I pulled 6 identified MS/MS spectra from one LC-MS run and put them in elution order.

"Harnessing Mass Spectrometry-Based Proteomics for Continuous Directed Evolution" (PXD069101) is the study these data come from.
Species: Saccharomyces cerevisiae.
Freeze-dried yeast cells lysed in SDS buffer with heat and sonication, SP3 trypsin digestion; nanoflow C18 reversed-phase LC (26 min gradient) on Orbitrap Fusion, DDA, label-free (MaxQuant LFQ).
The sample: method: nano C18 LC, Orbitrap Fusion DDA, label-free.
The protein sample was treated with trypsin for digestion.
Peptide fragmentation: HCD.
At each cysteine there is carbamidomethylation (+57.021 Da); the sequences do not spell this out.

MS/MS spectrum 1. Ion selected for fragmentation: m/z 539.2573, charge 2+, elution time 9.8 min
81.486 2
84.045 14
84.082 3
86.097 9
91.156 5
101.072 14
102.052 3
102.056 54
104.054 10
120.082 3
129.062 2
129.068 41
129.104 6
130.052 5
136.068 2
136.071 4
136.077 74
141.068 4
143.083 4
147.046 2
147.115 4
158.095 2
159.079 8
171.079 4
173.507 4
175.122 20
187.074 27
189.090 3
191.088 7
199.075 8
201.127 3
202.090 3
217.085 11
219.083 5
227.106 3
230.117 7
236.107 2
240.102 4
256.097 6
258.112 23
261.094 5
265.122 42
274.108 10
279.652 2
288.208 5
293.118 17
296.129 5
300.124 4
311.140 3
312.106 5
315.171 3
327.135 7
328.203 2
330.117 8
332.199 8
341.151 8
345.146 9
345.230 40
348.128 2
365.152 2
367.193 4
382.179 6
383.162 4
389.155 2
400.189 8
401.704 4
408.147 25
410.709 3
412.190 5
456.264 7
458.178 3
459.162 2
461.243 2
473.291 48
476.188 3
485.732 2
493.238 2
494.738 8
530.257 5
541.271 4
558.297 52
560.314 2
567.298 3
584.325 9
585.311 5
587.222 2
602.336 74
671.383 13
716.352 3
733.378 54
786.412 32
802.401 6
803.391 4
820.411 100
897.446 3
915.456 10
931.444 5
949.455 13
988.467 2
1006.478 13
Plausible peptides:
* AGESMEQGLR (0.99)
Calculated monoisotopic mass: 1076.4921 Da
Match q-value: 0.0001
Observed mass: 1076.500 Da
Fragment matches: 84.045: imm E-H2O, 86.097: imm L/I, 101.072: a2, 102.056: imm E, 104.054: imm M, 129.068: b2, 158.095: y1-NH3, 159.079: int GE-CO, 175.122: y1, 187.074: int GE, 189.090: int ES-CO, 191.088: int SM-CO, 199.075: int ES-H2O, 217.085: int ES, 219.083: int SM, 230.117: a3, 240.102: b3-H2O, 256.097: int GES-H2O, 258.112: b3, 261.094: int ME, 274.108: int GES, 288.208: y2, 327.135: b4-H2O, 328.203: y3-NH3, 330.117: int ESM-H2O, 345.146: b4, 345.230: y3, 348.128: int ESM, 367.193: y6²⁺, 389.155: int MEQ, 401.704: y7-H2O²⁺, 410.709: y7²⁺, 456.264: y4-NH3, 458.178: b5-H2O, 473.291: y4, 476.188: b5, 494.738: y9-H2O²⁺, 530.257: precursor-H2O²⁺, 584.325: y5-H2O, 585.311: y5-NH3, 587.222: b6-H2O, 602.336: y5, 716.352: y6-NH3, 733.378: y6, 802.401: y7-H2O, 803.391: y7-NH3, 820.411: y7, 931.444: y8-H2O, 949.455: y8, 988.467: y9-H2O, 1006.478: y9
Probable second peptide in the scan: YEDLPENAK, charge 2, m/z 539.76; its peaks: 147.115: y1, 293.118: b2, 332.199: y3, 408.147: b3, 461.243: y4, 558.297: y5, 671.383: y6, 786.412: y7, 915.456: y8

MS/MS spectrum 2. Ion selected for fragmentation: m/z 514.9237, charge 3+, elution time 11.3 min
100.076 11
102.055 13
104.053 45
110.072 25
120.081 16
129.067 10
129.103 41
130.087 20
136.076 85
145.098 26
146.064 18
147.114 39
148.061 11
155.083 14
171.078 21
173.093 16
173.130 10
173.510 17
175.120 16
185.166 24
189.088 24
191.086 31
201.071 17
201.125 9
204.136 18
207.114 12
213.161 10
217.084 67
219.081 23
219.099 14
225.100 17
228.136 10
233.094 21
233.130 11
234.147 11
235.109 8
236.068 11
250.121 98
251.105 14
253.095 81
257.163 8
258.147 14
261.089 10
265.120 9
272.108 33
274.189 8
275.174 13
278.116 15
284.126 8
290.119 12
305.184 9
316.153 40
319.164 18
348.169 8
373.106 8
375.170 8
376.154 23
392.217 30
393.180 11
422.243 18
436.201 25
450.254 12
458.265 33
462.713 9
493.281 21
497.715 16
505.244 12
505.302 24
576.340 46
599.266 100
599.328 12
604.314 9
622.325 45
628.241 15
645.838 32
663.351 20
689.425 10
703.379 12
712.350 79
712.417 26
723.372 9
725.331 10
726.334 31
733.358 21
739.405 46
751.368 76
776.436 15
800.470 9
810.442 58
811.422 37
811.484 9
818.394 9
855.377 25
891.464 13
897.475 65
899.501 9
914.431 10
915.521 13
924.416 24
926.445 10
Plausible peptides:
* DHPYDPEKDSVLK (0.90)
Calculated monoisotopic mass: 1541.7362 Da
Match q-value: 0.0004
Observed mass: 1541.749 Da
Fragment matches: 102.055: imm E, 110.072: imm H, 129.103: y1-H2O, 130.087: y1-NH3, 136.076: imm Y, 147.114: y1, 225.100: a2, 253.095: b2, 458.265: y8²⁺, 628.241: b5, 645.838: y11²⁺, 689.425: y6, 915.521: y8
Probable second peptide in the scan: MSAYAISASK, charge 2, m/z 514.76; its peaks: 219.081: b2, 234.147: y2, 290.119: b3, 305.184: y3, 392.217: y4, 505.302: y5, 576.340: y6, 739.405: y7, 810.442: y8, 897.475: y9

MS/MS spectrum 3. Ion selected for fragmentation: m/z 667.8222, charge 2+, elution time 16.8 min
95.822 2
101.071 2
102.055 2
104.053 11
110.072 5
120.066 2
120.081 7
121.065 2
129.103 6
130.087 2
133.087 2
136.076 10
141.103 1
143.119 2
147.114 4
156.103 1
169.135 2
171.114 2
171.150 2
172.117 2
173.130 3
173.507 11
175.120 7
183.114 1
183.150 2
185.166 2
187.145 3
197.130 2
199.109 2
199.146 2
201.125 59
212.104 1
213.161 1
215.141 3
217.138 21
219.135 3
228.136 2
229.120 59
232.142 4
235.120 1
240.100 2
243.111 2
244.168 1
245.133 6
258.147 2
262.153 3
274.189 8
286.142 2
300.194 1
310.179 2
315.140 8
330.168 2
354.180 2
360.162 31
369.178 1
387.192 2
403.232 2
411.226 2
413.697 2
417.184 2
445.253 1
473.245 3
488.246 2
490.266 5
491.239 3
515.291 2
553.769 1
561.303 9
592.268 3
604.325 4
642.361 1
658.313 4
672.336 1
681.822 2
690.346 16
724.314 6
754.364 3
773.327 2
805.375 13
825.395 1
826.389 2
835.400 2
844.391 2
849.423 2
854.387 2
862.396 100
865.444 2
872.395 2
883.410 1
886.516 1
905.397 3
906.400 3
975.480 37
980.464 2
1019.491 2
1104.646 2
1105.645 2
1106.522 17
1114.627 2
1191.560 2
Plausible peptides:
* DIMIGDEASEVR (0.99)
Calculated monoisotopic mass: 1333.6184 Da
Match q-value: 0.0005
Observed mass: 1333.630 Da
Fragment matches: 102.055: imm E, 104.053: imm M, 143.119: int IG-CO, 171.114: int IG, 175.120: y1, 201.125: a2, 217.138: int IM-CO, 229.120: b2, 245.133: int IM, 274.189: y2, 286.142: int IGD, 360.162: b3, 387.192: int ASEV, 403.232: y3, 417.184: int MIGD, 445.253: a4, 473.245: b4, 488.246: y9²⁺, 490.266: y4, 553.769: y10²⁺, 561.303: y5, 672.336: y6-H2O, 690.346: y6, 805.375: y7, 844.391: y8-H2O, 862.396: y8, 975.480: y9, 1106.522: y10

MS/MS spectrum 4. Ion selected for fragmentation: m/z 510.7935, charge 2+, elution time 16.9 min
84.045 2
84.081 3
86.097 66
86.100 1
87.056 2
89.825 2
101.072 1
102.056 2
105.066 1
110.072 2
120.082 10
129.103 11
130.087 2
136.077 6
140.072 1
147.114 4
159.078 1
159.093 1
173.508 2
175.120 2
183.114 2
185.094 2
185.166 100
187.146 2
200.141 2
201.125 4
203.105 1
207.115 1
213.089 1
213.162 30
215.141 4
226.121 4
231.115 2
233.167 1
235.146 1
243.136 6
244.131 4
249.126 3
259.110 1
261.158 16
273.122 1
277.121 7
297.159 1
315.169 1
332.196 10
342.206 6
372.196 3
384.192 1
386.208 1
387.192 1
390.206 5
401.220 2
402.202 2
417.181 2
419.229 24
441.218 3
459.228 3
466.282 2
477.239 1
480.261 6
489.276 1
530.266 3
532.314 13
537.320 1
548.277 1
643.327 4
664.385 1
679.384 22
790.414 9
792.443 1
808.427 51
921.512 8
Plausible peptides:
* VIEFLSANK (0.99)
Calculated monoisotopic mass: 1019.5651 Da
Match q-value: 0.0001
Observed mass: 1019.572 Da
Fragment matches: 84.045: imm E-H2O, 84.081: imm K-NH3, 86.097: imm L/I, 87.056: imm N, 102.056: imm E, 120.082: imm F, 129.103: y1-H2O, 130.087: y1-NH3, 147.114: y1, 159.078: int SA, 183.114: int LS-H2O, 185.166: a2, 201.125: int LS, 213.162: b2, 215.141: int IE-CO, 243.136: int IE, 244.131: y2-NH3, 249.126: int EF-CO, 259.110: int EF-H2O, 261.158: y2, 273.122: int SAN, 277.121: int EF, 315.169: y3-NH3, 332.196: y3, 342.206: b3, 372.196: int IEF-H2O, 386.208: int LSAN, 390.206: int IEF, 401.220: y4-H2O, 402.202: y4-NH3, 419.229: y4, 477.239: int EFLS, 489.276: b4, 532.314: y5, 679.384: y6, 790.414: y7-H2O, 808.427: y7, 921.512: y8

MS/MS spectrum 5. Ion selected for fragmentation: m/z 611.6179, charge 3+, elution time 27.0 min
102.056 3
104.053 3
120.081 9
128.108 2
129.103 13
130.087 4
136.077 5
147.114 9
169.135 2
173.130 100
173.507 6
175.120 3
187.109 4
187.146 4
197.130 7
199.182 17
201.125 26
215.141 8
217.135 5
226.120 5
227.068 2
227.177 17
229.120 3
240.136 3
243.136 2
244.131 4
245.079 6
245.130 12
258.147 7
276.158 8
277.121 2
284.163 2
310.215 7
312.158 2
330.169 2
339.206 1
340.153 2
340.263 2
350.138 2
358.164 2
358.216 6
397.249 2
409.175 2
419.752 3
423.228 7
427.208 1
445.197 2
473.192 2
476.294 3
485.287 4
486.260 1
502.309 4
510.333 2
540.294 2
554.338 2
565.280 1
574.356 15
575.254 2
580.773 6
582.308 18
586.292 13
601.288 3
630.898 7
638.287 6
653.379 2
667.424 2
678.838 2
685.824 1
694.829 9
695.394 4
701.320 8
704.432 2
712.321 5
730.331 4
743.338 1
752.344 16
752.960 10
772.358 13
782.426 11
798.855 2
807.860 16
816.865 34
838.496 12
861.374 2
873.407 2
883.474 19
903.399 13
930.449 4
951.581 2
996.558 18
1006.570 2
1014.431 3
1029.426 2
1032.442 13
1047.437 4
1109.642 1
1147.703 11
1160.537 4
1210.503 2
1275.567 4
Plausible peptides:
* SLEDLDKEMADYFEK (0.99)
Calculated monoisotopic mass: 1831.8186 Da
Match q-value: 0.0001
Observed mass: 1831.832 Da
Fragment matches: 102.056: imm E, 104.053: imm M, 120.081: imm F, 129.103: y1-H2O, 130.087: y1-NH3, 136.077: imm Y, 147.114: y1, 173.130: a2, 201.125: b2, 215.141: int LE-CO, 227.068: int ED-H2O, 229.120: int DL, 243.136: int LE, 244.131: int DK, 245.079: int ED, 258.147: y2-H2O, 276.158: y2, 277.121: int FE, 312.158: b3-H2O, 330.169: b3, 340.153: int LED-H2O, 350.138: int ADY, 358.164: int LED, 423.228: y3, 445.197: b4, 473.192: int EDLD, 486.260: int LDKE, 580.773: y9²⁺, 586.292: y4, 638.287: y10²⁺, 685.824: y11-H2O²⁺, 694.829: y11²⁺, 701.320: y5, 743.338: y12-H2O²⁺, 752.344: y12²⁺, 772.358: y6, 807.860: y13-H2O²⁺, 816.865: y13²⁺, 873.407: y14²⁺, 903.399: y7, 930.449: b8, 1014.431: y8-H2O, 1032.442: y8, 1160.537: y9, 1275.567: y10

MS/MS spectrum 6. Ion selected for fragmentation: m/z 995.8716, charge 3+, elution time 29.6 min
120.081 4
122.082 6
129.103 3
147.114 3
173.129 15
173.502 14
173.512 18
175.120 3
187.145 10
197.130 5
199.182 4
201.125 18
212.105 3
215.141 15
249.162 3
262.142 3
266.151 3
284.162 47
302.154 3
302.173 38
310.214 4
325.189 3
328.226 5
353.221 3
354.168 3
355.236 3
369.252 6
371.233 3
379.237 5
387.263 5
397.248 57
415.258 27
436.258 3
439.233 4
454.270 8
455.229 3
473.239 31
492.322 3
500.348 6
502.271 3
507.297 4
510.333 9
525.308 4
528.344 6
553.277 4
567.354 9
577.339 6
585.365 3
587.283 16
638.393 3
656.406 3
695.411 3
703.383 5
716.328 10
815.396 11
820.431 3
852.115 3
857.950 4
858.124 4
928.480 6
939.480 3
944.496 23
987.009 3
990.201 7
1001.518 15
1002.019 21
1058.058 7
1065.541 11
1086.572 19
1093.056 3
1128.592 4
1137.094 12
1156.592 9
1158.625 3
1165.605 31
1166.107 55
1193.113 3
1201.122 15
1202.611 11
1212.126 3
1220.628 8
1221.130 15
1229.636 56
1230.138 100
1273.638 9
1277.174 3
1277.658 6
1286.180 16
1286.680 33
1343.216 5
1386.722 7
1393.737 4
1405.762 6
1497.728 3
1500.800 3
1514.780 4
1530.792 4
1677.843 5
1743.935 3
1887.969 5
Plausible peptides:
* SITLLGAGTGINPLYQLAHHIVENPNDK (0.99)
Calculated monoisotopic mass: 2984.5720 Da
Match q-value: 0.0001
Observed mass: 2984.593 Da
Fragment matches: 129.103: y1-H2O, 147.114: y1, 173.129: a2, 187.145: int IT-CO, 197.130: int IT-H2O, 201.125: b2, 212.105: int NP, 215.141: int IT, 262.142: y2, 284.162: b3-H2O, 302.173: b3, 310.214: int ITL-H2O, 325.189: int INP, 328.226: int ITL, 355.236: int LLGA, 387.263: a4, 397.248: b4-H2O, 415.258: b4, 455.229: y4-H2O, 473.239: y4, 500.348: a5, 502.271: int PLYQ, 510.333: b5-H2O, 528.344: b5, 567.354: b6-H2O, 585.365: b6, 587.283: y5, 638.393: b7-H2O, 656.406: b7, 695.411: b8-H2O, 716.328: y6, 815.396: y7, 928.480: y8, 944.496: y16²⁺, 990.201: precursor-NH3³⁺, 1001.518: y17²⁺, 1002.019: y17²⁺ M+1, 1058.058: y18²⁺, 1065.541: y9, 1086.572: y19²⁺, 1128.592: y20-NH3²⁺, 1137.094: y20²⁺, 1156.592: y21-H2O²⁺, 1165.605: y21²⁺, 1166.107: y21²⁺ M+1, 1201.122: y22²⁺, 1202.611: y10, 1220.628: y23-H2O²⁺, 1221.130: y23-NH3²⁺, 1229.636: y23²⁺, 1230.138: y23²⁺ M+1, 1273.638: y11, 1277.174: y24-H2O²⁺, 1277.658: y24-NH3²⁺, 1286.180: y24²⁺, 1286.680: y24²⁺ M+1, 1386.722: y12, 1514.780: y13, 1677.843: y14, 1887.969: y16